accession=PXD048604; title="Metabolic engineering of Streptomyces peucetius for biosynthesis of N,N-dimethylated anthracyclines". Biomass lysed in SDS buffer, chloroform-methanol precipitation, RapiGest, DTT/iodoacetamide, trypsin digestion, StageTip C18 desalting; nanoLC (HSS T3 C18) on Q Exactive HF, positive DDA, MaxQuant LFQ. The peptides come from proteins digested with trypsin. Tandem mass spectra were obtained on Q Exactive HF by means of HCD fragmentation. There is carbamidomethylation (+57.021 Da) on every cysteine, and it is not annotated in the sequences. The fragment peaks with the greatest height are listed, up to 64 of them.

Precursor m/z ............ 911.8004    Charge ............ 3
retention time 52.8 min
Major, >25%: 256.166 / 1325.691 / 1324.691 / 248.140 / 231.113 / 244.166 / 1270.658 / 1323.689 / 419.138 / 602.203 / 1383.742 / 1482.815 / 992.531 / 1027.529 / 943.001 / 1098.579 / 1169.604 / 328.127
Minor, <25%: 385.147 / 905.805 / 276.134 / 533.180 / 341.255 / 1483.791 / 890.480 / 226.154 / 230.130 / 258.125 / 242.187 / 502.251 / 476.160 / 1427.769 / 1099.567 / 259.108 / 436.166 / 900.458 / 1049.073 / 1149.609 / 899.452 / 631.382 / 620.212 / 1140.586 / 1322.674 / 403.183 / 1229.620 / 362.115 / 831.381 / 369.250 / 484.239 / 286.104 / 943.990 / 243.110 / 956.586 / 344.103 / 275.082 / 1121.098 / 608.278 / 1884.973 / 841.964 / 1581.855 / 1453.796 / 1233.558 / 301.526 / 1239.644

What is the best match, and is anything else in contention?
  QFCGGSLVSDTVVLTAAHCVTGTKPK [near certain, 99%]

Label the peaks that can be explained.
226.15 y2-H2O
244.17 y2
248.14 a2
258.13 b2-H2O
259.11 b2-NH3
275.08 int CGG
276.13 b2
362.12 int CGGS
403.18 int VSDT
419.14 b3-NH3
436.17 b3
476.16 b4-NH3
533.18 b5-NH3
620.21 b6-NH3
631.38 y6
831.38 b8-H2O
841.96 y16^2+
890.48 y8
905.81 prec-H2O^3+
943.00 y18^2+
992.53 y19^2+
1027.53 y9
1049.07 y20^2+
1098.58 y10
1121.10 y22^2+
1140.59 y23-H2O^2+
1149.61 y23^2+
1169.60 y11
1229.62 y24^2+
1233.56 b12-H2O
1270.66 y12
1383.74 y13
1482.82 y14
1581.86 y15
1884.97 y18

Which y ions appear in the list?
y2, y6, y8, y9, y10, y11, y12, y13, y14, y15, y16, y18, y19, y20, y22, y23 and y24.

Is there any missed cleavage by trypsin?
None present.

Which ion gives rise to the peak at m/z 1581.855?
Peak m/z 1581.855 -> y15: the last 15 residues (VVLTAAHCVTGTKPK), charge 1+.